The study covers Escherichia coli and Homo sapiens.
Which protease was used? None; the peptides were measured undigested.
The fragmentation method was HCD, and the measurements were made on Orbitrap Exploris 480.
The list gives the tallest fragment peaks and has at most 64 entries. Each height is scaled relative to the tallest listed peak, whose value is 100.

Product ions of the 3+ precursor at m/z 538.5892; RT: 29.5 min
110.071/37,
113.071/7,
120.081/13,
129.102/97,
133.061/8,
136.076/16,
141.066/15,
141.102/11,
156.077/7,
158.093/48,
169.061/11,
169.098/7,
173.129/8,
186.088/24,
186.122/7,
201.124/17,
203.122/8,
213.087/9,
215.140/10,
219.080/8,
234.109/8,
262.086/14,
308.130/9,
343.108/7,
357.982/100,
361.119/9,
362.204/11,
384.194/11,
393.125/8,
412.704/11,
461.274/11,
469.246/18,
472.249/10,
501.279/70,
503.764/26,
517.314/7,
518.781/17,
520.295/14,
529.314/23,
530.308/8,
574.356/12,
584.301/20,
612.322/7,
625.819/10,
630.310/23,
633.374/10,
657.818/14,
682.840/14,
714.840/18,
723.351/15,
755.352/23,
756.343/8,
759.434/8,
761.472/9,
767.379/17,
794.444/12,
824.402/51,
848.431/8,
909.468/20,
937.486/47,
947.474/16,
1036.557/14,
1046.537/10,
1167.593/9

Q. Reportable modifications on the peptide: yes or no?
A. Yes, report oxidation on M4.

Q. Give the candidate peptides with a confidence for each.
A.
1. NANM(+15.99)MVLGHEPRQT 0.98

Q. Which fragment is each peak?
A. 501.279 y4 | 824.402 y7 | 158.093 a2 | 937.486 y8 | 110.071 immonium H | 186.088 b2 | 584.301 y10(2+) | 714.840 y12(2+) | 469.246 y8(2+) | 767.379 y6 | 518.781 y9(2+) | 1036.557 y9 | 682.840 y12-64(2+) | 657.818 y11(2+) | 262.086 internal-NM(+15.99) | 412.704 y7(2+) | 384.194 y6(2+) | 169.061 b2-17 | 625.819 y11-64(2+) | 1167.593 y10 | 393.125 internal-NM(+15.99)M
Likely co-fragmented peptide: APDGYIVKSQ [z=2] - 169.098 b2 | 234.109 y2 | 362.204 y3 | 461.274 y4 | 574.356 y5 | 794.444 y7 | 909.468 y8